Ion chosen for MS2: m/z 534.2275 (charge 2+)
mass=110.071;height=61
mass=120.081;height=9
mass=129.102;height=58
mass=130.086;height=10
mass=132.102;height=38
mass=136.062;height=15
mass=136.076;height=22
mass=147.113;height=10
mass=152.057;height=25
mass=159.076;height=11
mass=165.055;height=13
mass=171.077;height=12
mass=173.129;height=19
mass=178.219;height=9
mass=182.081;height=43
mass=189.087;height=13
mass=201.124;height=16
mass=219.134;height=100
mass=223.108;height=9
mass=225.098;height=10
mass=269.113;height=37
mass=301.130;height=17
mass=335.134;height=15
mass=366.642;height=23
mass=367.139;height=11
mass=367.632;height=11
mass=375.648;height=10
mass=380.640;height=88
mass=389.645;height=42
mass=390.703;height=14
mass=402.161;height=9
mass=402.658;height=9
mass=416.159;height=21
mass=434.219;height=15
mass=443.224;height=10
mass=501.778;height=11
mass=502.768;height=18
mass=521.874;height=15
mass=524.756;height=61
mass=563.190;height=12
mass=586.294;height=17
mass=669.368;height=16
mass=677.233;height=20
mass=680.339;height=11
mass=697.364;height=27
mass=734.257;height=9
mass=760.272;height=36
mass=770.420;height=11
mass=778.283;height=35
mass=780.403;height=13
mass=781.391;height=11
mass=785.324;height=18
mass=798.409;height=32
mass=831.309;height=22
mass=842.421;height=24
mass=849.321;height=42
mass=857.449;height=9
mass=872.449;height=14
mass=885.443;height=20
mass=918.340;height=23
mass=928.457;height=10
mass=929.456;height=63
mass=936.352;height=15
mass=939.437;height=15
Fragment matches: 132.102 [y1] | 219.134 [y2] | 301.130 [b2] | 416.159 [b3] | 563.190 [b4] | 677.233 [b5] | 778.283 [b6] | 389.645 [b6++] | 849.321 [b7] | 936.352 [b8] | 201.124 [y2-H2O] | 760.272 [b6-H2O] | 380.640 [b6-H2O++] | 785.324 [b7-CH4SO] | 831.309 [b7-H2O] | 918.340 [b8-H2O] | 159.076 [int(AS)] | 110.071 [H immonium] | 136.076 [Y immonium]
Top hit: HYDM[+15.9949]NTASL
Match confidence: confident, 99%
Other contenders: none found
Modified residues: oxidation on M4 | Matched intensity: 44% | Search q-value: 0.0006 | Measured neutral mass: 1066.440 Da

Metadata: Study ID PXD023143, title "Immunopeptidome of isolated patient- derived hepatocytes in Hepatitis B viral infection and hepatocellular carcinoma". Species of origin: Homo sapiens. Sample details: extract: HLA-I bound peptides (immunoprecipitation). No digest: the peptides were measured without adding a protease. Peptides were fragmented with HCD and the spectra were recorded on Orbitrap Fusion Lumos.